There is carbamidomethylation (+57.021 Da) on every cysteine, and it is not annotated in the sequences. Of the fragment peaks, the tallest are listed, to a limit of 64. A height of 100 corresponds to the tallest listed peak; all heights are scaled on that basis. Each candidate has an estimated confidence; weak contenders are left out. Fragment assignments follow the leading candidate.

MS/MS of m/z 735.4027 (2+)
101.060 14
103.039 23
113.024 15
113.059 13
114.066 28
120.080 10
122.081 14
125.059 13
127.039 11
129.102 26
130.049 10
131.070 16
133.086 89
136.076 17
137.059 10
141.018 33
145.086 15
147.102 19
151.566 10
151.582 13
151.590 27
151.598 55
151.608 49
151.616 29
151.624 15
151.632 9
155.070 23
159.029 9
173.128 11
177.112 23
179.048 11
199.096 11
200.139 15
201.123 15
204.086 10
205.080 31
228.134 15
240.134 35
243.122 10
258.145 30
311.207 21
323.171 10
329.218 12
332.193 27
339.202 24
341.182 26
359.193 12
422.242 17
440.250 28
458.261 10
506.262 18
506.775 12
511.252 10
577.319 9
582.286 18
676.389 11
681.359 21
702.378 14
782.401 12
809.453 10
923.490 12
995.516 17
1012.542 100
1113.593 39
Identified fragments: 332.19 = y(3), 702.38 = y(7), 1012.54 = y(10), 506.78 = y(10)^2, 1113.59 = y(11), 258.15 = b(3), 458.26 = b(5), 995.52 = y(10)-NH3, 240.13 = b(3)-H2O, 339.20 = b(4)-H2O, 440.25 = b(5)-H2O, 129.10 = a(2), 359.19 = internal-GTVT, 511.25 = internal-PNVAE, 582.29 = internal-PNVAEA
Putative peptide: VGTVTPNVAEAVKNA
Certainty: fairly high, 90%
PTMs: none | Molecular formula: C63H108N18O22 | Calculated mass: 1468.7886 Da | Precursor mass error: +1.6 ppm | Share of listed intensity explained: 30% | Backbone bonds with an ion: 5 of 14 | Termini: one end was not made by the enzyme | Order taken from the database: V1-T3, P6-V8, A9-V12, K13-A15

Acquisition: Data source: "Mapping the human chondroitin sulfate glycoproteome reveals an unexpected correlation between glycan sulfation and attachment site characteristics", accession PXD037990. Sample details: organism: Homo sapiens; material: urine; clinical group: healthy; extract: strong anion exchange enriched chondroitin sulfate glycopeptides. Digested with trypsin. Acquired on Orbitrap Fusion with HCD.